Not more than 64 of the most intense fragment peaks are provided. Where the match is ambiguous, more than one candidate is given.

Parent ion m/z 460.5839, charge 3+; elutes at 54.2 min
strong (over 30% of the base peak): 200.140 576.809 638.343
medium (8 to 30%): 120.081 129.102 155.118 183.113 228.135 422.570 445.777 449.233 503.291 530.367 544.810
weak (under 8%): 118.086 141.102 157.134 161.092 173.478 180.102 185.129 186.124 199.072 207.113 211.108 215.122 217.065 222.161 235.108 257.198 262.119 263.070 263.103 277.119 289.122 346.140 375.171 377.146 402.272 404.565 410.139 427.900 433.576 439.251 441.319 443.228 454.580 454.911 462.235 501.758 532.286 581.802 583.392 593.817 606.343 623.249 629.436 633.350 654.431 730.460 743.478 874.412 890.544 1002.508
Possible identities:
* NIM[Oxidation]DFNVKKLAA: 99%
Modified residues: oxidation on M3
Chemical formula: C61H102N16O18S
Calculated monoisotopic mass: 1378.7279 Da
Error: +1.4 ppm
Explained intensity: 60%
Cleavages seen: 9 of 11
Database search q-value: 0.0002
Source protein: Endophilin-B1 (SH3GLB1, Q9Y371)
Organism: Homo sapiens
Order not fixed by the main ion series: K9-L10
Assignments: immonium F 120.081, int. LA-CO 157.134, y2 161.092, int. LA 185.129, a2 200.140, b2-NH3 211.108, b2 228.135, int. DF-CO 235.108, int. KK 257.198, int. FN 262.119, int. M[Oxidation]D 263.070, int. DF 263.103, b3 375.171, int. DFN 377.146, y4 402.272, int. M[Oxidation]DF 410.139, y11^3+ 422.570, prec-CH4SO^3+ 439.251, int. KKLA 441.319, y8^2+ 445.777, prec-H2O^3+ 454.580, prec-NH3^3+ 454.911, y9^2+ 503.291, y5 530.367, y10-CH4SO^2+ 544.810, y10^2+ 576.809, y6 629.436, y11^2+ 633.350, y7 743.478, y8 890.544

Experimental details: The sample was prepared from Homo sapiens. The analysis was done without digesting the sample with a protease. Mass spectrometer Orbitrap Fusion, fragmentation HCD.